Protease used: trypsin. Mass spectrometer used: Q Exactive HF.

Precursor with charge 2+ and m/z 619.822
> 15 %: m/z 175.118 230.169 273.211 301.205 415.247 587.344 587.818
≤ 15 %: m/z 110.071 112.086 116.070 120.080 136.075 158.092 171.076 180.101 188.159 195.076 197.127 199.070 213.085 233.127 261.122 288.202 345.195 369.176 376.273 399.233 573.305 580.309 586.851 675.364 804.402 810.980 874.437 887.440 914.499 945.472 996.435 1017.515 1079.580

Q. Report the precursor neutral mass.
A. 1237.629 Da [(m/z − 1.00728) × 2].

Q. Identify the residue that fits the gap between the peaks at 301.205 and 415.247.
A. The gap is 114.042, which matches asparagine (N), residue mass 114.043.

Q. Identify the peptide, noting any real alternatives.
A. [TMT6plex]-ANPYEM[Oxidation]IR (0.99)

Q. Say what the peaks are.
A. [(112.086, "immonium R-17"), (136.075, "immonium Y"), (158.092, "y1-17"), (175.118, "y1"), (230.169, "cleaved tag"), (273.211, "a1"), (288.202, "y2"), (301.205, "b1"), (415.247, "b2"), (587.818, "prec-64^2"), (675.364, "b4"), (804.402, "b5"), (874.437, "y7-64"), (887.440, "b6-64")]

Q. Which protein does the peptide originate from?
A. Cap-specific mRNA (nucleoside-2'-O-)-methyltransferase 1 (Cmtr1, Q9DBC3, Mus musculus), residues 220 to 227 (not unique: other genes encoding it, 3).

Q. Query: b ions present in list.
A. b1, b2, b4 and b5.

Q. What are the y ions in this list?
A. y1 and y2.